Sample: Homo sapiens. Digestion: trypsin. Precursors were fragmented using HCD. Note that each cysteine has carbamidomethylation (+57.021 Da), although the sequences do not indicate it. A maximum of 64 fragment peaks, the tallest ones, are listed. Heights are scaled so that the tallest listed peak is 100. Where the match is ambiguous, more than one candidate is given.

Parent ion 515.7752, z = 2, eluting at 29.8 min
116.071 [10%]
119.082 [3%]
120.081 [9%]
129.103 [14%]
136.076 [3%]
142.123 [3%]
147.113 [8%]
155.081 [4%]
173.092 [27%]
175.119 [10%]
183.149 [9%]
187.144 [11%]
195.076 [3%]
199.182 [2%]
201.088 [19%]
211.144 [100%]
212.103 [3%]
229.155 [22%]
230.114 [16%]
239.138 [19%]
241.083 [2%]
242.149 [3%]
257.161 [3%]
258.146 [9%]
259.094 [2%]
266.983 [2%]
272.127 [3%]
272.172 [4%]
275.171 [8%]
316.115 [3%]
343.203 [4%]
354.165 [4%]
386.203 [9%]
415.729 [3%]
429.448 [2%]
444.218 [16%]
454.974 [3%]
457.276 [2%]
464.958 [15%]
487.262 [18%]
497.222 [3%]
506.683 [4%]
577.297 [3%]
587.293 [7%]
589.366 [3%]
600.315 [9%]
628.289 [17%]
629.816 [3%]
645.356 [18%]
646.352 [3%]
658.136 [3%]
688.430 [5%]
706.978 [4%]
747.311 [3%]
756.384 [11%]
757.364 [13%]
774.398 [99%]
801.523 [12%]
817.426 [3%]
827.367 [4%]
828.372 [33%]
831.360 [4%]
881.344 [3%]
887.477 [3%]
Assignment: [+42.0106]-TIEELQQK
ID confidence: almost certain
Elemental formula: C44H75N11O17; Mass error: +1.6 ppm; Intensity explained: 35%; Bond coverage: 5 of 7; Neutral mass: 1029.536 Da
Explained peaks: 147.11 = y1 | 275.17 = y2 | 645.36 = y5 | 774.40 = y6 | 887.48 = y7 | 756.38 = b6 | 129.10 = y1-H2O | 257.16 = y2-H2O | 258.15 = y2-NH3 | 386.20 = y3-NH3 | 239.14 = b2-H2O | 497.22 = b4-H2O | 116.07 = a1 | 229.16 = a2